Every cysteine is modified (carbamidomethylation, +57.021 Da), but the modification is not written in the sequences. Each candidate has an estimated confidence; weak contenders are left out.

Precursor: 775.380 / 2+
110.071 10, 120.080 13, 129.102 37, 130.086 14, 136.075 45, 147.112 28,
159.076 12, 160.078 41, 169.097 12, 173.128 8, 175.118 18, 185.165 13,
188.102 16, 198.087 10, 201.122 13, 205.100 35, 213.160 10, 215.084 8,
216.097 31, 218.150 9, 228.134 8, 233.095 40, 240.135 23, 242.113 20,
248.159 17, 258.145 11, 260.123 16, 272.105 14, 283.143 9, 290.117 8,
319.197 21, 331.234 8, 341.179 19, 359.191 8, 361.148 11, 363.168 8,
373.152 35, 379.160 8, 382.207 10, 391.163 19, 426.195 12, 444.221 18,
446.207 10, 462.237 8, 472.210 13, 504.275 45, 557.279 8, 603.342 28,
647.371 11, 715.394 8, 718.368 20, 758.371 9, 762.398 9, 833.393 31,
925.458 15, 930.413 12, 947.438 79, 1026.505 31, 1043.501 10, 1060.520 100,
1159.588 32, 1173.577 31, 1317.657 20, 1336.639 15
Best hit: MTGTVLNDDVGQATK
How sure: 0.99
Modified residues: none; Calculated monoisotopic mass: 1548.7454 Da; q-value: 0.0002; Observed mass: 1548.745 Da; Order taken from the database: M1-T2, G11-Q12
What each peak is: 1060.52 y10, 947.44 y9, 504.28 y5, 233.10 b2, 129.10 y1-H2O, 373.15 b4-H2O, 205.10 a2, 1159.59 y11, 833.39 y8, 147.11 y1, 603.34 y6, 240.14 int(GTV-H2O), 319.20 y3, 718.37 y7, 1317.66 y13, 242.11 int(TGT-H2O), 391.16 b4, 248.16 y2, 260.12 int(TGT), 272.11 b3-H2O, 130.09 y1-NH3, 185.17 int(VL-CO), 201.12 int(TV), 159.08 int(TG), 930.41 y9-NH3, 258.15 int(GTV), 1043.50 y10-NH3, 213.16 int(VL), 359.19 int(TGTV), 215.08 b2-H2O, 228.13 int(LN), 173.13 int(TV-CO), 363.17 a4, 290.12 b3

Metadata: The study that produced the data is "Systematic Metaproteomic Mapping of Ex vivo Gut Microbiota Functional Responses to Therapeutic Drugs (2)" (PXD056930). Peptides were produced with trypsin as the protease. MS2 spectra: HCD, acquired on Orbitrap Exploris 480.